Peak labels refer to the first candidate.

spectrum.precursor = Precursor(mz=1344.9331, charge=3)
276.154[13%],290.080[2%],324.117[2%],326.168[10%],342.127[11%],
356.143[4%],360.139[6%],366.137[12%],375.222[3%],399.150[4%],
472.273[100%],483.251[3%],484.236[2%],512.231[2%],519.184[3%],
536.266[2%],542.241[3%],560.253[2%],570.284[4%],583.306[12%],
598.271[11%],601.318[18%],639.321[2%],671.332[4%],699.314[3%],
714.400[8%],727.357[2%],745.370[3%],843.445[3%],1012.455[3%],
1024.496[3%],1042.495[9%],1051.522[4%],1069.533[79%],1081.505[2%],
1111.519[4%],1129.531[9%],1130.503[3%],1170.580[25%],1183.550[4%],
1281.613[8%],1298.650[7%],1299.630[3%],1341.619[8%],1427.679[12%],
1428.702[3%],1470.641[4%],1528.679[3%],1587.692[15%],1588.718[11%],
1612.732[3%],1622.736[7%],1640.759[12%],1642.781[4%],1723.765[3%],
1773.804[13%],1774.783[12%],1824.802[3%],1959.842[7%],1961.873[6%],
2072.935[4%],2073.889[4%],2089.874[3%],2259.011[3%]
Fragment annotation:
276.15 → y2 +EK
375.22 → y3 +V
472.27 → y4 +P
601.32 → y5 +E
714.40 → y6 +L
843.45 → y7 +E
1069.53 → y9 +PE
1170.58 → y10 +T
1298.65 → y11 +Q
1427.68 → y12 +E
1587.69 → y13 +C(cam)
1773.80 → y15 +GE
1959.84 → y17 +GE
360.14 → b3 +ETE
560.25 → b5 +VT
745.37 → b7 +KG
1042.50 → b10 +PAE
1129.53 → b11 +S
1341.62 → b13 +PD
1470.64 → b14 +E
1640.76 → b16 +GI
2072.94 → b20
2259.01 → b22 +GE
583.31 → y5-H2O
1051.52 → y9-H2O
1281.61 → y11-NH3
342.13 → b3-H2O
542.24 → b5-H2O
671.33 → b6-NH3
727.36 → b7-H2O
1024.50 → b10-H2O
1111.52 → b11-H2O
1622.74 → b16-H2O
290.08 → EC(cam) internal
326.17 → EPV internal
356.14 → PEE internal
399.15 → PDEG internal
512.23 → PDEGI internal
519.18 → C(cam)EQT internal
598.27 → PEELE internal
Putative IDs:
1. ETEVTKGPAESPDEGITTTEGEGEC(cam)EQTPEELEPVEK via the M+1 peak (confidence 90%)
Theoretical neutral mass: 4030.7849 Da
Intensity explained: 82%
Backbone bonds with an ion: 21 of 36
Neutral mass: 4031.777 Da (M+1 peak)
Order not fixed by the main ion series: E1-E3, V4-T5, K6-G7, P8-E10, P12-D13, G15-I16, T17-E20, G21-E22, G23-E24, P29-E30, E36-K37

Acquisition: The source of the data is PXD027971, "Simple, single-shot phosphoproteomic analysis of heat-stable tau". Species in the dataset: Macaca mulatta and Rattus norvegicus. Peptides were produced with trypsin as the protease. Mass spectrometer: Q Exactive.